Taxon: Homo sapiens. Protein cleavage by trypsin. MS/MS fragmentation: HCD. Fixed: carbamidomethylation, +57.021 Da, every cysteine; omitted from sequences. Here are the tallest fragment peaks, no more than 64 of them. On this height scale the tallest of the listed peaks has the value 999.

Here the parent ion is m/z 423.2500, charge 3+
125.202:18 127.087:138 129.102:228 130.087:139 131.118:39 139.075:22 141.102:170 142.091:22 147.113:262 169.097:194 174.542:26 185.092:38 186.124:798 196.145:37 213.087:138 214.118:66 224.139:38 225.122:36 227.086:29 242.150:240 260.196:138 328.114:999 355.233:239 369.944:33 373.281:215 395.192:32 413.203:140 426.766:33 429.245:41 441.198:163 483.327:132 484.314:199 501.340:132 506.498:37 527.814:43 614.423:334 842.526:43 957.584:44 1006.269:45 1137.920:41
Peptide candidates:
1. NVPDDILQLLK (good)
Modifications: none
Share of listed intensity explained: 79%
Bond coverage: 7 of 10
Measured neutral mass: 1266.728 Da
Residues whose order the peaks leave open: N1-V2, P3-D4, D5-I6
Identified fragments:
125.202 18 ?
127.087 138 ?
129.102 228 y1-H2O
130.087 139 y1-NH3
131.118 39 ?
139.075 22 ?
141.102 170 ?
142.091 22 ?
147.113 262 y1
169.097 194 ?
174.542 26 ?
185.092 38 int PD-CO
186.124 798 a2
196.145 37 ?
213.087 138 int PD
214.118 66 b2
224.139 38 ?
225.122 36 ?
227.086 29 ?
242.150 240 int LQ
260.196 138 y2
328.114 999 int PDD
355.233 239 int ILQ
369.944 33 ?
373.281 215 y3
395.192 32 ?
413.203 140 ?
426.766 33 ?
429.245 41 ?
441.198 163 int PDDI
483.327 132 y4-H2O
484.314 199 y4-NH3
501.340 132 y4
506.498 37 ?
527.814 43 y9^2
614.423 334 y5
842.526 43 y7
957.584 44 ?
1006.269 45 ?
1137.920 41 ?